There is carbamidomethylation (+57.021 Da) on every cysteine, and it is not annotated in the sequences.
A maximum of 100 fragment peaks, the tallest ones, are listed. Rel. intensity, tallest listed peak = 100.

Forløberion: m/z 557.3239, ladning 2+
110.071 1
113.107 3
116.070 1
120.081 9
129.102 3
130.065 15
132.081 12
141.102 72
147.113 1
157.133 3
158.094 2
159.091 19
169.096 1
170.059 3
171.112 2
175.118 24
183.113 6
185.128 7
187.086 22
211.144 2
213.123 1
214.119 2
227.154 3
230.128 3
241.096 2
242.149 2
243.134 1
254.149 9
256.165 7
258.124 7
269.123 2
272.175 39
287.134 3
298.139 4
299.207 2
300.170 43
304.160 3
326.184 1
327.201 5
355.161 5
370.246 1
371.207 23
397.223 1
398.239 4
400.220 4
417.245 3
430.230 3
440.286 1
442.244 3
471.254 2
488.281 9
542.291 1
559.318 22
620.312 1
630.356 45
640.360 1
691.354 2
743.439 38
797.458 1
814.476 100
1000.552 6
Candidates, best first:
* LWALAAALER | 99%
Chemical formula: C52H84N14O13
Calculated monoisotopic mass: 1112.6342 Da
Precursor error: -0.9 ppm
Bond coverage: 9 of 9
From protein: Aldehyde dehydrogenase family 16 member A1 (ALDH16A1, Q8IZ83)
Species: Homo sapiens
Residues whose order the peaks leave open: none
Labelled peaks: {"internal-AL-CO": 157.133, "y1-NH3": 158.094, "imm(W)": 159.091, "y1": 175.118, "internal-AL": 185.128, "internal-AAA": 214.119, "internal-WA-CO": 230.128, "internal-LE": 243.134, "internal-ALA": 256.165, "internal-WA": 258.124, "a2": 272.175, "y2-NH3": 287.134, "b2": 300.170, "y2": 304.160, "internal-ALAA": 327.201, "b3": 371.207, "y3-NH3": 400.220, "y3": 417.245, "internal-WALA": 442.244, "y4-NH3": 471.254, "y4": 488.281, "y5-NH3": 542.291, "y5": 559.318, "y6": 630.356, "y7": 743.439, "y8": 814.476, "y9": 1000.552}

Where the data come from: Sample species: Homo sapiens. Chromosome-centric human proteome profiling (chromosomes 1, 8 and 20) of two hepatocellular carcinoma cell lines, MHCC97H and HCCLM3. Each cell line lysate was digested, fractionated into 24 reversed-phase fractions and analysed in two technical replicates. Sample details: run type: fraction series; strain: HCCLM3; material: cells; health: hepatocellular carcinoma; method: Q Exactive, data-dependent LC-MS/MS. The experiment used HCD for fragmentation.